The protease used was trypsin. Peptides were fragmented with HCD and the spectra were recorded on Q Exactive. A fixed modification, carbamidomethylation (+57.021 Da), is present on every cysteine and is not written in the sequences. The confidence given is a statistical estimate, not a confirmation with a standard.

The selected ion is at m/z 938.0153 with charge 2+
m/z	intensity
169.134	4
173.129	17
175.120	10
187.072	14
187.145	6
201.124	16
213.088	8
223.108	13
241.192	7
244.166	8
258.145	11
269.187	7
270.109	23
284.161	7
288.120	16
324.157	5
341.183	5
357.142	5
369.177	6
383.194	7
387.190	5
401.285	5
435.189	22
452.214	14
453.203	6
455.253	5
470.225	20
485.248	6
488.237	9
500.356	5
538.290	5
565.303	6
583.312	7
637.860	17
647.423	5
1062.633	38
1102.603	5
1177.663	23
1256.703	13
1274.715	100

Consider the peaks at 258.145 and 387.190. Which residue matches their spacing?
Gap: 129.045 | Match: glutamate (E) | Residue mass: 129.043

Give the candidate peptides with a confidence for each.
1. SLGETIPN[Deamidated]GSSALFVLIR | 0.99

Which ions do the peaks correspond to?
175.120 [y1], 401.285 [y3], 500.356 [y4], 647.423 [y5], 1062.633 [y10], 1177.663 [y11], 1274.715 [y12], 637.860 [y12++], 201.124 [b2], 258.145 [b3], 387.190 [b4], 488.237 [b5], 1256.703 [y12-H2O], 369.177 [b4-H2O], 470.225 [b5-H2O], 583.312 [b6-H2O], 173.129 [a2], 187.072 [internal GE], 213.088 [internal PN[Deamidated]], 270.109 [internal PN[Deamidated]G], 288.120 [internal GET], 357.142 [internal PN[Deamidated]GS], 383.194 [internal IPN[Deamidated]G]

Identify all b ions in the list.
b2, b3, b4 and b5.